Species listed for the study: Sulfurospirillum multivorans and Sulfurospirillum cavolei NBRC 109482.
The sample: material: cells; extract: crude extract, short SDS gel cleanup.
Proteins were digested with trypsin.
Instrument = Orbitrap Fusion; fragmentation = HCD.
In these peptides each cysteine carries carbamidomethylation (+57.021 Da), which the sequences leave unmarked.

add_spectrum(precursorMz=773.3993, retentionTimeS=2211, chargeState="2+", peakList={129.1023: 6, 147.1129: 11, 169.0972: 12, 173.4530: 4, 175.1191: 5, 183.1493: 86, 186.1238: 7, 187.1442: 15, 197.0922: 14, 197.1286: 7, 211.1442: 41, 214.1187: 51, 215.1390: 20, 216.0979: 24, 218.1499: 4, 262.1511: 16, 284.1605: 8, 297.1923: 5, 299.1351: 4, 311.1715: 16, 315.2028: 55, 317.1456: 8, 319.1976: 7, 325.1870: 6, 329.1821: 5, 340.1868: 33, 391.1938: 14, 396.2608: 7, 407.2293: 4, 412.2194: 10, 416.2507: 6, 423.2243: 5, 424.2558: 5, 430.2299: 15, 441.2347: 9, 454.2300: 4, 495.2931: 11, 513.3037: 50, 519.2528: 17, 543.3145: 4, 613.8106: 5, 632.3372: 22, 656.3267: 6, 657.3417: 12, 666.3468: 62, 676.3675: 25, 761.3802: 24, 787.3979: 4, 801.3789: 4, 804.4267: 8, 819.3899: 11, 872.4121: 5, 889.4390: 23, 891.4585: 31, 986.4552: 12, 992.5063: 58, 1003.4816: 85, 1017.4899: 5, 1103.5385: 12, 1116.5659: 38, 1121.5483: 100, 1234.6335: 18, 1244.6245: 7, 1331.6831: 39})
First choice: LTSQINQELQESR (almost certain, 99%)
Mods: none
Formula: C63H108N20O25
Calculated mass: 1544.7794 Da
Intensity explained: 30%
Backbone bonds with an ion: 11 of 12
Protein: Methyl-accepting chemotaxis protein (SMUL_1663, A0AA86ALB1)
Location: 304-316
Taxon: Sulfurospirillum multivorans
Observed mass: 1544.784 Da
Residues the ladder does not order: L1-T2
Assignments:
| m/z | ion |
|---|---|
| 175.1191 | y1+ +R |
| 262.1511 | y2+ +S |
| 391.1938 | y3+ +E |
| 519.2528 | y4+ +Q |
| 632.3372 | y5+ +L |
| 761.3802 | y6+ +E |
| 889.4390 | y7+ +Q |
| 1003.4816 | y8+ +N |
| 1116.5659 | y9+ +I |
| 1244.6245 | y10+ +Q |
| 215.1390 | b2+ +LT |
| 430.2299 | b4+ +SQ |
| 543.3145 | b5+ +I |
| 872.4121 | y7-NH3+ |
| 986.4552 | y8-NH3+ |
| 613.8106 | y10-H2O++ |
| 197.1286 | b2-H2O+ |
| 284.1605 | b3-H2O+ |
| 412.2194 | b4-H2O+ |
| 187.1442 | a2+ |
| 299.1351 | internal TSQ-H2O |
| 317.1456 | internal TSQ |
| 329.1821 | internal SQI |
Likely interfering peptide: VNPIETSQYPTPAK, charge 2, m/z 772.90; its peaks: y1+ 147.1129, b2+ 214.1187, y2+ 218.1499, b3+ 311.1715, y3+ 315.2028, y4+ 416.2507, b4+ 424.2558, y5+ 513.3037, y6+ 676.3675, y7+ 804.4267, y8+ 891.4585, y9+ 992.5063, y10+ 1121.5483, y11+ 1234.6335, y12+ 1331.6831